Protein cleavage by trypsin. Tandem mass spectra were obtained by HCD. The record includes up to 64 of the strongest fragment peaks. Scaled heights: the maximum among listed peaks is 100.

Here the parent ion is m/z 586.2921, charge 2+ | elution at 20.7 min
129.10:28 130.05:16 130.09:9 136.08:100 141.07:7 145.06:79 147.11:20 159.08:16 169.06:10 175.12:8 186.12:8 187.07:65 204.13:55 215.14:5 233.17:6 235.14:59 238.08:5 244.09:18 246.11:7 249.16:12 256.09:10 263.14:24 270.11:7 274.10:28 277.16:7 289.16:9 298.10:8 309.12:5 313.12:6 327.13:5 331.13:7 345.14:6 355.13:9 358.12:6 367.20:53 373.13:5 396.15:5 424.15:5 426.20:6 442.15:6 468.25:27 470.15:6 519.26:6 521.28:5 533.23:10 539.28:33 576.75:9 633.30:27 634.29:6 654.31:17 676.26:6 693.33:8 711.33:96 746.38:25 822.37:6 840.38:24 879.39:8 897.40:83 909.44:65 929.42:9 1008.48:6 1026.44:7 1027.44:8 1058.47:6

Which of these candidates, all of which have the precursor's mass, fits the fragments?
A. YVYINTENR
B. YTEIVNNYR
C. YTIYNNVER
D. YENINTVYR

Answer: A
Matched b and y ion counts: 9 for A, 1 for B, 1 for C and 2 for D.

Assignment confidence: 0.99
Assignments: 175.12 y1, 289.16 y2, 519.26 y4, 633.30 y5, 746.38 y6, 909.44 y7, 263.14 b2, 426.20 b3, 539.28 b4, 521.28 b4-18, 235.14 a2, 327.13 int NTE-18, 345.14 int NTE, 136.08 imm. Y